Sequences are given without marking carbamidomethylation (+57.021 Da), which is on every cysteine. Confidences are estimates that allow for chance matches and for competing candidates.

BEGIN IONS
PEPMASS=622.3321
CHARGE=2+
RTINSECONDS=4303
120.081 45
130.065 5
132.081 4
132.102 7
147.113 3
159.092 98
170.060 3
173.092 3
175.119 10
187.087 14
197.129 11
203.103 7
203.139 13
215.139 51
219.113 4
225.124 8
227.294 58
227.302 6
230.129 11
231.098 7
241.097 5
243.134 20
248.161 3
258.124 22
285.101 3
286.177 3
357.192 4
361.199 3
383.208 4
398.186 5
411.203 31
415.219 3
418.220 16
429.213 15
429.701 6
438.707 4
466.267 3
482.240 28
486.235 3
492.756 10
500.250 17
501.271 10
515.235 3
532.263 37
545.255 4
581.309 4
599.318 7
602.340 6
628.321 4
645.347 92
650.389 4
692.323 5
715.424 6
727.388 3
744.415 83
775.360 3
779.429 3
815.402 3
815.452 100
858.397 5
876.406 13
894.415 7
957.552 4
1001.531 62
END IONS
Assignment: ELWAVLNGWR
Estimated probability: 99%
Elemental formula: C59H86N16O14; Bonds covered: 8 of 9; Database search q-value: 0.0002; Protein's organism: Homo sapiens; Observed mass: 1242.650 Da; Order not shown by the fragments: E1-L2
Fragment matches: 159.092 -> imm W, 175.119 -> y1, 215.139 -> a2, 225.124 -> b2-H2O, 230.129 -> internal-WA-CO, 243.134 -> b2, 258.124 -> internal-WA, 357.192 -> internal-WAV, 361.199 -> y2, 411.203 -> b3-H2O, 418.220 -> y3, 429.213 -> b3, 482.240 -> b4-H2O, 492.756 -> y8-NH3++, 500.250 -> b4, 501.271 -> y8++, 515.235 -> y4-NH3, 532.263 -> y4, 581.309 -> b5-H2O, 599.318 -> b5, 628.321 -> y5-NH3, 645.347 -> y5, 727.388 -> y6-NH3, 744.415 -> y6, 815.452 -> y7, 1001.531 -> y8

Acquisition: This one is from Homo sapiens. The digesting enzyme was trypsin. Fragment spectra were generated by HCD and measured on Orbitrap Exploris 480.